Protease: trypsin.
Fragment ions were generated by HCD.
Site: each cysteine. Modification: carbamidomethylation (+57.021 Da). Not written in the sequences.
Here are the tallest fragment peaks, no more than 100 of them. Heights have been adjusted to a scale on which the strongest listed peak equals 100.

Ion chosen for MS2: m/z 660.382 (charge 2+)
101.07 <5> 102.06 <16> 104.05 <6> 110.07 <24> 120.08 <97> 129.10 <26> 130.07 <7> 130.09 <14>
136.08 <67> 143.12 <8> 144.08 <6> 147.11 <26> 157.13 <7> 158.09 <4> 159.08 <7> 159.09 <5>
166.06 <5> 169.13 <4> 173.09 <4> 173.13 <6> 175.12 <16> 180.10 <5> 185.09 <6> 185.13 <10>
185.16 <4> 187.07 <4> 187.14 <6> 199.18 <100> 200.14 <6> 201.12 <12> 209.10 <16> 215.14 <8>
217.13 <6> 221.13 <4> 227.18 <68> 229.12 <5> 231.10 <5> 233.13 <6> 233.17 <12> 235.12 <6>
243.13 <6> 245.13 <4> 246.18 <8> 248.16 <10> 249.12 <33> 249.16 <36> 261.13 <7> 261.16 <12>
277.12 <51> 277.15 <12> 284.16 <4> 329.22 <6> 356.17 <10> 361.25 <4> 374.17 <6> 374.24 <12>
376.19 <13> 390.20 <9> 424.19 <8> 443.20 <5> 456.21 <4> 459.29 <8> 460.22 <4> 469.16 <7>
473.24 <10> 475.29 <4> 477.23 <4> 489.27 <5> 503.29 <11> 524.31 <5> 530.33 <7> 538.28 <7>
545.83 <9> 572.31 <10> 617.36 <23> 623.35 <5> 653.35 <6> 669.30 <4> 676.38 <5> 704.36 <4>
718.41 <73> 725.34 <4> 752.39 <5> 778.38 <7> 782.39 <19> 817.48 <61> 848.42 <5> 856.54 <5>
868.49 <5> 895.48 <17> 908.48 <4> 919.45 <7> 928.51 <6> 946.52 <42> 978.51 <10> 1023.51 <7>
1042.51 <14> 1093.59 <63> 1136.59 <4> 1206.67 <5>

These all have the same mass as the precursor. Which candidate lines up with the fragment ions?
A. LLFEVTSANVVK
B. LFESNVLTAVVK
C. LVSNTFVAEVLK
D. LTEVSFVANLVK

A fits best. Matches (b and y ions) = 13 for A, 6 for B, 2 for C and 4 for D.

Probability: 99%
Explained peaks:
imm. E 102.06
imm. F 120.08
y(1)-H2O 129.10
y(1)-NH3 130.09
y(1) 147.11
internal SA 159.08
internal VT-CO 173.13
a(2) 199.18
internal VT 201.12
b(2) 227.18
internal EV 229.12
internal LF-CO 233.17
y(2) 246.18
internal FE-CO 249.12
internal LF 261.16
internal FE 277.12
internal TSAN 374.17
b(3) 374.24
internal FEV 376.19
internal LFE 390.20
y(4) 459.29
a(4) 475.29
internal LFEV 489.27
b(4) 503.29
y(5) 530.33
y(6) 617.36
y(7) 718.41
y(8) 817.48
y(9)-H2O 928.51
y(9) 946.52
y(10) 1093.59
y(11) 1206.67